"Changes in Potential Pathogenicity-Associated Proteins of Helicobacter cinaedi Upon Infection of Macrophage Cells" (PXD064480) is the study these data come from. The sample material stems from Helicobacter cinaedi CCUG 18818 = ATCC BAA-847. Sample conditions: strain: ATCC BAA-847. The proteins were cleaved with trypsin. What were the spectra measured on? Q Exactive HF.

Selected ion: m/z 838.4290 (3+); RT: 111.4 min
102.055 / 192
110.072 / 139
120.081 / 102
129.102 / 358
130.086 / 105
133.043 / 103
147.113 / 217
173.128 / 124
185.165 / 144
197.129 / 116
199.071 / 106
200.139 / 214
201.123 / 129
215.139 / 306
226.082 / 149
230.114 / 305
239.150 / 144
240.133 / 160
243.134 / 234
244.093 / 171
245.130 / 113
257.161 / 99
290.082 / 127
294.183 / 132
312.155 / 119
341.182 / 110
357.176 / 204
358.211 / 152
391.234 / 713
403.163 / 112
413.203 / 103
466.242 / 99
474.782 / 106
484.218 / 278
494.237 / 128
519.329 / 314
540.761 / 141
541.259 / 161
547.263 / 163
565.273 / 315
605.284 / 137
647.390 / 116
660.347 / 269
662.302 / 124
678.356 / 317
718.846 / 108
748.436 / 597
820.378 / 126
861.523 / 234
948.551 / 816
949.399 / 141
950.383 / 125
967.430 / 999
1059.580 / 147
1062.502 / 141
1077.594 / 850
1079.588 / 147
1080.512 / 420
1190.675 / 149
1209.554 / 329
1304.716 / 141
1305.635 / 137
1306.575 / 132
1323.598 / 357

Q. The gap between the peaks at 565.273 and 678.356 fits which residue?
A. Spacing 113.083 -> leucine or isoleucine (L/I), residue mass 113.084.

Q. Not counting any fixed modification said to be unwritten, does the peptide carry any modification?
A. Yes, list carbamidomethylation on C7.

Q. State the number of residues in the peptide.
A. The peptide is 21 residues long.

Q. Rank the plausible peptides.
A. {"EINHALC(cam)ELENIESITQKPFK": "99%"}

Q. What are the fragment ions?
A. 147.113 -> y_1+ +K | 294.183 -> y_2+ +F | 391.234 -> y_3+ +P | 519.329 -> y_4+ +K | 647.390 -> y_5+ +Q | 748.436 -> y_6+ +T | 861.523 -> y_7+ +I | 948.551 -> y_8+ +S | 474.782 -> y_8++ | 1077.594 -> y_9+ +E | 1190.675 -> y_10+ +I | 1304.716 -> y_11+ +N | 243.134 -> b_2+ +EI | 357.176 -> b_3+ +N | 494.237 -> b_4+ +H | 565.273 -> b_5+ +A | 678.356 -> b_6+ +L | 967.430 -> b_8+ +C(cam)E | 484.218 -> b_8++ | 1080.512 -> b_9+ +L | 540.761 -> b_9++ | 1209.554 -> b_10+ +E | 605.284 -> b_10++ | 1323.598 -> b_11+ +N | 662.302 -> b_11++ | 718.846 -> b_12++ +I | 129.102 -> y_1-H2O+ | 130.086 -> y_1-NH3+ | 1059.580 -> y_9-H2O+ | 547.263 -> b_5-H2O+ | 660.347 -> b_6-H2O+ | 820.378 -> b_7-H2O+ | 1062.502 -> b_9-H2O+ | 1306.575 -> b_11-NH3+ | 102.055 -> a_1+ | 215.139 -> a_2+ | 466.242 -> a_4+ | 173.128 -> int SI-CO | 201.123 -> int SI | 226.082 -> int EN-H2O | 230.114 -> int TQ | 244.093 -> int EN | 245.130 -> int PF | 257.161 -> int QK | 290.082 -> int C(cam)E | 358.211 -> int TQK | 403.163 -> int LC(cam)E | 110.072 -> imm(H) | 120.081 -> imm(F) | 133.043 -> imm(C(cam)) | 541.259 -> b_9++ isotope

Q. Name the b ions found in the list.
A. b2, b3, b4, b5, b6, b8, b9, b10, b11 and b12.